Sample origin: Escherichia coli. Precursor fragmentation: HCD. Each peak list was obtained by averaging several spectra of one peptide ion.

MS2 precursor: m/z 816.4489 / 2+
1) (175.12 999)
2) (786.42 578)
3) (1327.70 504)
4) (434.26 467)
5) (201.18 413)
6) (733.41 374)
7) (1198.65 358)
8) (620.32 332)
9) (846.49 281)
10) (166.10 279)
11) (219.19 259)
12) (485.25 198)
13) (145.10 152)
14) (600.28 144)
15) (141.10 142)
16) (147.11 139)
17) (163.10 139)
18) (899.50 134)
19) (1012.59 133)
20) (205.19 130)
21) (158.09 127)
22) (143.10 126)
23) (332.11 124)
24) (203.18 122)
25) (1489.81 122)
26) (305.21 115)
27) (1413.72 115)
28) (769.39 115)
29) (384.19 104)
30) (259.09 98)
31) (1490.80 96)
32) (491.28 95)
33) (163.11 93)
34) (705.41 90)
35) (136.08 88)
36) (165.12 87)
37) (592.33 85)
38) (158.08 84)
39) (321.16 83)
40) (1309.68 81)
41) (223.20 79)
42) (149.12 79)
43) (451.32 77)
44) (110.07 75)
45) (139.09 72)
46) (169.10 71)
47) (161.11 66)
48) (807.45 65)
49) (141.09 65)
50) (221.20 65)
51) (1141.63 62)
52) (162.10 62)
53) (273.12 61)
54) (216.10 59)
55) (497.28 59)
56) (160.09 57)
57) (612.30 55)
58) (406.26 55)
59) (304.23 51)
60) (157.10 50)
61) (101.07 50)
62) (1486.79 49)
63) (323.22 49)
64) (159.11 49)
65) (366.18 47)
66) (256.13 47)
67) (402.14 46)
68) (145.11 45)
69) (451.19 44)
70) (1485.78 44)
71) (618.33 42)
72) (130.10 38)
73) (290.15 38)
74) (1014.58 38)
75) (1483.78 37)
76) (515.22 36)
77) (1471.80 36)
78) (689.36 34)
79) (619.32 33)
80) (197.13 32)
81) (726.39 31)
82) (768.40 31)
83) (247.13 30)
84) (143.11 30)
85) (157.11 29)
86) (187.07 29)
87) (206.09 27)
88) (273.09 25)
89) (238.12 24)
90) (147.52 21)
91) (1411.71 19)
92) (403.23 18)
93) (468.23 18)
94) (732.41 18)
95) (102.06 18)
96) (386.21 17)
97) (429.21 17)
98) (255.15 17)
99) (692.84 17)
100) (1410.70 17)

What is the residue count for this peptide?
Peptide length = 12 residues.

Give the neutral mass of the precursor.
1630.883 Da, where the mass equals 2 times (m/z − 1.00728).

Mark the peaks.
101.07 imm Q; 102.06 imm E; 141.10 PA-CO internal; 157.11 y1-H2O; 158.09 y1-NH3; 169.10 PA internal; 175.12 y1; 187.07 GE internal; 216.10 SQ internal; 238.12 PAS-H2O internal; 256.13 PAS internal; 273.12 y2-NH3; 290.15 y2; 305.21 intact tag; 384.19 PASQ internal; 386.21 y3-NH3; 403.23 y3; 406.26 a1; 434.26 b1; 491.28 b2; 497.28 PASQI internal; 592.33 a3; 612.30 PASQID internal; 618.33 y5; 619.32 y5 iso1; 620.32 b3; 689.36 y6; 705.41 a4; 733.41 b4; 768.40 y7-H2O; 769.39 y7-NH3; 786.42 y7; 807.45 precursor-H2O^2+; 846.49 b5; 899.50 y8; 1012.59 y9; 1014.58 b7; 1141.63 y10; 1198.65 y11

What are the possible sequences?
[iTRAQ8plex]-EGELIPASQIDR (0.99)

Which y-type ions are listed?
y1, y2, y3, y5, y6, y7, y8, y9, y10 and y11.